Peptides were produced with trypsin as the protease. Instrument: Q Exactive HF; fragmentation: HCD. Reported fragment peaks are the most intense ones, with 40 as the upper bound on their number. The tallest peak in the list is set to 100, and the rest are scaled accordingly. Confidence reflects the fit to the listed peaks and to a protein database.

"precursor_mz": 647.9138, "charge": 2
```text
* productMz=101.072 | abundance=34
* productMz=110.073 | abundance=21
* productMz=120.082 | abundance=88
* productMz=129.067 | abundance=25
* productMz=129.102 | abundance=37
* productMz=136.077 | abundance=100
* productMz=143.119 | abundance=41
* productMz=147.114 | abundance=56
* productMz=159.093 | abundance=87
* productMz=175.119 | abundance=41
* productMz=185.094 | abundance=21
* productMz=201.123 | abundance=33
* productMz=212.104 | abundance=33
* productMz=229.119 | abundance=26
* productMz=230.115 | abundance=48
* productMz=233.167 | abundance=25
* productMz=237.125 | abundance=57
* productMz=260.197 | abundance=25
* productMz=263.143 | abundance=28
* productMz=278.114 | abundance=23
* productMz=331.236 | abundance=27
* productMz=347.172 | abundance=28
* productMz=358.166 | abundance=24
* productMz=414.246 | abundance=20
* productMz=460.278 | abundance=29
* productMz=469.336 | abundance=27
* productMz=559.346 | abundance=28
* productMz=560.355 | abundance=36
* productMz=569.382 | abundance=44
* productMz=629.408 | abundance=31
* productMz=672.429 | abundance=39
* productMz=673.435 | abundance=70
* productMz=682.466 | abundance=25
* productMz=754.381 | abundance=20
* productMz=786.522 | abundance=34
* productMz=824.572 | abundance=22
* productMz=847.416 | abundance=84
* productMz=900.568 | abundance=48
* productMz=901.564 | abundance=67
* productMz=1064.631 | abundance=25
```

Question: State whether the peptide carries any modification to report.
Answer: Yes, the peptide is modified: methylation on K5.

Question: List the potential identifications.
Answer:
  DLEIK(+14.02)IPVVVR - 90%

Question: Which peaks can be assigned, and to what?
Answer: 175.119 y1, 569.382 y5, 682.466 y6, 824.572 y7, 469.336 y8^2, 229.119 b2, 358.166 b3, 201.123 a2

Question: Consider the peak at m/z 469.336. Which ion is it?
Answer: The signal at m/z 469.336 corresponds to y8^2, namely the last 8 residues (IKIPVVVR), charge 2+.